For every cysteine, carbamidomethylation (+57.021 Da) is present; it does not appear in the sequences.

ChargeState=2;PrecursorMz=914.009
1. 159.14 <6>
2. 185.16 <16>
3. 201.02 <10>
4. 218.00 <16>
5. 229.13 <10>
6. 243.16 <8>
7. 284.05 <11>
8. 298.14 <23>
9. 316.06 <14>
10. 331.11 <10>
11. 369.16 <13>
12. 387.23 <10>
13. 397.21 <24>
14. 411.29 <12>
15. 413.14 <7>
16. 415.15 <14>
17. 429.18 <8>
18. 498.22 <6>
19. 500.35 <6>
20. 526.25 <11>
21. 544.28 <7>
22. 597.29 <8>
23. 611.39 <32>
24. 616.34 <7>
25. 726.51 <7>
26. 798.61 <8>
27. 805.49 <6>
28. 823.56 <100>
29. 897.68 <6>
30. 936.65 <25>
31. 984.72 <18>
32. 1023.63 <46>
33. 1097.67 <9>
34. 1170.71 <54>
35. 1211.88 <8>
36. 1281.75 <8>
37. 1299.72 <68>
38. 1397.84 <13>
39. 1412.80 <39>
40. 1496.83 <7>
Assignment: LDSVIEFSIPDSLLIR[+10.0083] (confidence 99%)
Chemical formula: C77[13C]6H137N15[15N]4O26
Intensity explained: 74%
Observed mass: 1826.003 Da
Matched peaks:
ion	m/z
y7	823.56
y11	1299.72
y10	1170.71
y9	1023.63
y12	1412.80
y5	611.39
y8	936.65
b4-H2O	397.21
b3-H2O or y2	298.14
y1	185.16
b4	415.15
b3	316.06
y3	411.29
a4	387.23
a2	201.02
b2	229.13
y11-H2O	1281.75
y6	726.51
a5	500.35
y7-H2O	805.49

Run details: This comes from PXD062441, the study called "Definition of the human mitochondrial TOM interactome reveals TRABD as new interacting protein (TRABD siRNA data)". The sample material stems from Homo sapiens. SILAC-labelled HEK293 Flp-In T-REx cells, siRNA knockdown for 72 h, equal lysate amounts mixed, urea lysis, reduction/alkylation, tryptic in-solution digestion; Vanquish Neo UHPLC coupled to Orbitrap Ascend Tribrid. Sample details: strain: HEK293 Flp-In T-REx; material: whole cell lysate; medium: SILAC DMEM high glucose with 10% dialyzed FBS; time: 72 h after siRNA transfection; silac mix: TRABD siRNA versus non-targeting siRNA. The proteins underwent trypsin digestion. Acquisition: HCD on Orbitrap Ascend. Fragment masses are of low resolution, good to about 0.5 m/z.